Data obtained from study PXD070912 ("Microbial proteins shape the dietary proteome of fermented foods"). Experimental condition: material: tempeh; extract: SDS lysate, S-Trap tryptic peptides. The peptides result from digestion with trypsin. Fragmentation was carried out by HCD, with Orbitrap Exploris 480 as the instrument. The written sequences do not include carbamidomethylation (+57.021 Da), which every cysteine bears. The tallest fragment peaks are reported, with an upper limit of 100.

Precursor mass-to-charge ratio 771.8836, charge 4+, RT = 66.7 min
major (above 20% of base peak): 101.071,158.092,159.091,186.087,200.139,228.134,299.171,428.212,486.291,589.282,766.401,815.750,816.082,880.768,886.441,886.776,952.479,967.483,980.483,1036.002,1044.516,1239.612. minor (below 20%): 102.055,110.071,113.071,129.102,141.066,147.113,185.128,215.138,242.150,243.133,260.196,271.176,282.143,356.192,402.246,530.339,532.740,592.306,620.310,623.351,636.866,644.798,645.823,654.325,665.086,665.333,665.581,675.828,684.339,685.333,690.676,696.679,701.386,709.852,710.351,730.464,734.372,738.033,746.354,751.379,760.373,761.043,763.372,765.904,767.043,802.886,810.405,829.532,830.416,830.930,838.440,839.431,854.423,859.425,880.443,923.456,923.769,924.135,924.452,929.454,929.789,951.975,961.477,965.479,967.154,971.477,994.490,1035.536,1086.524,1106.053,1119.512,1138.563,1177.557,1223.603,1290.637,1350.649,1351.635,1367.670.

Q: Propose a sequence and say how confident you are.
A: NALEPDHRVESEGGLIQTWNSQHPELK (0.99)

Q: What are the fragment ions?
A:
m/z 101.071: Imm-Q
m/z 102.055: Imm-E
m/z 110.071: Imm-H
m/z 129.102: y1-18
m/z 147.113: y1
m/z 158.092: a2
m/z 159.091: Imm-W
m/z 186.087: b2
m/z 228.134: internal-GGL
m/z 260.196: y2
m/z 271.176: a3
m/z 282.143: b3-17
m/z 299.171: b3
m/z 428.212: b4
m/z 486.291: y4
m/z 620.310: y10(2+)
m/z 623.351: y5
m/z 675.828: y11-17(2+)
m/z 684.339: y11(2+)
m/z 802.886: b15(2+)
m/z 815.750: y21(3+)
m/z 816.082: y21(3+) 13C
m/z 838.440: y7
m/z 859.425: b16(2+)
m/z 886.441: y23(3+)
m/z 886.776: y23(3+) 13C
m/z 923.456: b17(2+)
m/z 929.454: y24(3+)
m/z 929.789: y24(3+) 13C
m/z 952.479: y8
m/z 967.154: y25(3+)
m/z 967.483: y25(3+) 13C
m/z 1138.563: y9
m/z 1239.612: y10
m/z 1350.649: y11-17
m/z 1367.670: y11

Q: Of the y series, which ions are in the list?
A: y1, y2, y4, y5, y7, y8, y9, y10, y11, y21, y23, y24 and y25.